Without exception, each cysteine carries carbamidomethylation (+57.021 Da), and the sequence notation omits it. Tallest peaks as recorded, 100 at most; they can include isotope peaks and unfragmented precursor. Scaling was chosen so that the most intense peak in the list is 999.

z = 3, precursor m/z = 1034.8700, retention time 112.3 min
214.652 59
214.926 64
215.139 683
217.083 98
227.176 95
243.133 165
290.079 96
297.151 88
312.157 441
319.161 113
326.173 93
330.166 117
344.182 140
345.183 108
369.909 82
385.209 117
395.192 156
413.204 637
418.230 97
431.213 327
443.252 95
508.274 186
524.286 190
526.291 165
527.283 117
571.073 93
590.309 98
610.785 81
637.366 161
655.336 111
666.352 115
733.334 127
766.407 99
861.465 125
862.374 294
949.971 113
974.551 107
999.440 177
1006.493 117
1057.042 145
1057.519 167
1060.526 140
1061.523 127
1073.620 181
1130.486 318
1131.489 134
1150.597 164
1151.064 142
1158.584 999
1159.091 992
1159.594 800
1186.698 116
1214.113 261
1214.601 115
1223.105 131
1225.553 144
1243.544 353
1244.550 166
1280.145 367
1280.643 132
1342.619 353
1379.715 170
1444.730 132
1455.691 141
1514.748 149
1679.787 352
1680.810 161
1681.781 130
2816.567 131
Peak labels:
215.139 → b2
217.083 → int. ES
227.176 → int. IL
243.133 → int. IE
312.157 → int. IES-H2O
319.161 → y3
326.173 → b3-H2O
330.166 → int. IES
344.182 → b3
413.204 → b4-H2O
418.230 → y4
431.213 → b4
443.252 → int. IESI
524.286 → int. PVAQQ
526.291 → b5-H2O
637.366 → int. PVAQQI
733.334 → y7
862.374 → y8
999.440 → y9
1060.526 → y19²⁺
1130.486 → y10
1131.489 → y10 isotope
1158.584 → y21²⁺
1159.091 → y21²⁺ isotope
1159.594 → y21²⁺ 2nd isotope
1214.113 → y22-H2O²⁺
1223.105 → y22²⁺
1225.553 → y11-H2O
1243.544 → y11
1244.550 → y11 isotope
1342.619 → y12
1379.715 → y25²⁺
1455.691 → y13
1679.787 → y15
Likeliest peptide: TIESILEPVAQQISHLVIMHEEGEVDGK as its M+1 isotope
Estimated probability: 90%
PTMs: none
Chemical formula: C135H221N35O46S
Matched intensity: 68%
Bond coverage: 16 of 27
Protein: Vinculin (VCL, P18206)
Taxon: Homo sapiens
Stretches of unproven order: T1-I2, P8-V9, A10-I13, S14-H15, E22-E24, D26-K28

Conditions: The sample is from Homo sapiens. Sample conditions: method: shotgun proteomics, Q Exactive. The digesting enzyme was trypsin. Ions fragmented via HCD.